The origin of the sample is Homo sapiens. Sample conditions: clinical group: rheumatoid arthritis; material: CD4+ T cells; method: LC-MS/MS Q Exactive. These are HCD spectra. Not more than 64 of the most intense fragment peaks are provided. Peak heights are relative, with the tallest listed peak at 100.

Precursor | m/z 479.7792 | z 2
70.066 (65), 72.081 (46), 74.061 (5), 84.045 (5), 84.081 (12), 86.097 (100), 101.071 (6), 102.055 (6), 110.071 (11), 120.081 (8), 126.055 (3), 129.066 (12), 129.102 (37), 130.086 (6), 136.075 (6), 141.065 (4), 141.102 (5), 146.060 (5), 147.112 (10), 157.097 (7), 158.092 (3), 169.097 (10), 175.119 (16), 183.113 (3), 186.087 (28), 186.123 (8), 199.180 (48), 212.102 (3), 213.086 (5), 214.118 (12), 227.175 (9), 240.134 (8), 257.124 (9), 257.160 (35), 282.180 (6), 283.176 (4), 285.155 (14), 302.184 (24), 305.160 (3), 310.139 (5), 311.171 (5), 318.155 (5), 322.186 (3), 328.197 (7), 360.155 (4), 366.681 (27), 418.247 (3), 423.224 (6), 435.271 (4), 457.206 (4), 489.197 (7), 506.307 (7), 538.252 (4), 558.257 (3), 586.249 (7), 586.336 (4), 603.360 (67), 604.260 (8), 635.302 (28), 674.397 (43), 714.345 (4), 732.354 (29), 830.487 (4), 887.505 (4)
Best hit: AGGVAPALFR 0.90
Formula: C44H71N13O11
Calculated mass: 957.5396 Da
Share of listed intensity explained: 65%
Protein's organism: Homo sapiens
Residues the ladder does not order: none
Identified fragments: 86.097: imm L/I, 603.360: y5, 70.066: imm P, 72.081: imm V, 674.397: y6, 129.102: GV-CO internal, 257.160: a4, 186.087: b3, 302.184: y5(2+), 175.119: y1, 285.155: b4, 129.066: b2, 214.118: GGV internal, 169.097: AP internal, 240.134: APA internal, 120.081: imm F, 506.307: y4, 157.097: GV internal, 101.071: a2, 282.180: PAL internal, 141.102: AP-CO internal, 887.505: y9, 830.487: y8, 435.271: y3, 586.336: y5-NH3, 322.186: y2, 305.160: y2-NH3, 158.092: a3, 418.247: y3-NH3